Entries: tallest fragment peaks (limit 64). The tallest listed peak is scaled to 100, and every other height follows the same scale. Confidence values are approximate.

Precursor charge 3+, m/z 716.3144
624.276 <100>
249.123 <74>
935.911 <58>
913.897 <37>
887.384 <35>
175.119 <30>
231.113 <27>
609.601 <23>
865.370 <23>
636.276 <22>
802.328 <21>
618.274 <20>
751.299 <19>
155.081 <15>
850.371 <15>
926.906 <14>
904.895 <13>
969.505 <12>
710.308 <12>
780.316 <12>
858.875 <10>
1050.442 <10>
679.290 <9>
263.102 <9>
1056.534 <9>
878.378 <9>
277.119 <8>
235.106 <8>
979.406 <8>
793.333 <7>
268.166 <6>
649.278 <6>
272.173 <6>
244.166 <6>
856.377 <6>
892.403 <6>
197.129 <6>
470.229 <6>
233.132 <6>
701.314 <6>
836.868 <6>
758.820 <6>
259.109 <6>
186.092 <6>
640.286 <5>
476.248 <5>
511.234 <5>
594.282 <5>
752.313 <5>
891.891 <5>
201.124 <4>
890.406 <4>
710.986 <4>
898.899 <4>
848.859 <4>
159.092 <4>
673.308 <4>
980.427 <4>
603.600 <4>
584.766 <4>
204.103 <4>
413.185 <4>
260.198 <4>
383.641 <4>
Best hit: EFPGLSDVTIAEVDC(+57.02)TAER plus a calcium ion in place of two protons (+37.947 Da), site not determined
Estimated confidence: good, 90%
Other contenders: none in contention
Fragment annotation: internal PG (155.081); y1 (175.119); internal LS (201.124); a2 (249.123); b2-H2O (259.109); internal PGL (268.166); b2 (277.119); b4-H2O (413.185); y4 (476.248); y5-H2O (618.274); y11-NH3++ (624.276); y5 (636.276); precursor-H2O+++ (710.308); y6 (751.299); y13++ (758.820); y14-H2O++ (793.333); y14++ (802.328); y7 (850.371); y15++ (858.875); y16-H2O++ (878.378); y16++ (887.384); y17-H2O++ (926.906); y17++ (935.911); y8 (979.406); y9 (1050.442)

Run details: Material from Mus musculus was analysed. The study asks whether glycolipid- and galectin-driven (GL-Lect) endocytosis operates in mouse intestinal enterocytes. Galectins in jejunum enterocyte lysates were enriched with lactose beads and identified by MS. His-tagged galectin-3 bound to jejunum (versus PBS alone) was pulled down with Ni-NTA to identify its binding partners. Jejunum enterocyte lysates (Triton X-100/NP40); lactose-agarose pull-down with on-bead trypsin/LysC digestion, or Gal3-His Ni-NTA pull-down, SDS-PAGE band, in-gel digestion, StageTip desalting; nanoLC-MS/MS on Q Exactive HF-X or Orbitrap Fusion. Sample details: strain: C57BL/6; material: jejunum enterocytes. The proteins were cleaved with trypsin. Fragment ions were generated by HCD.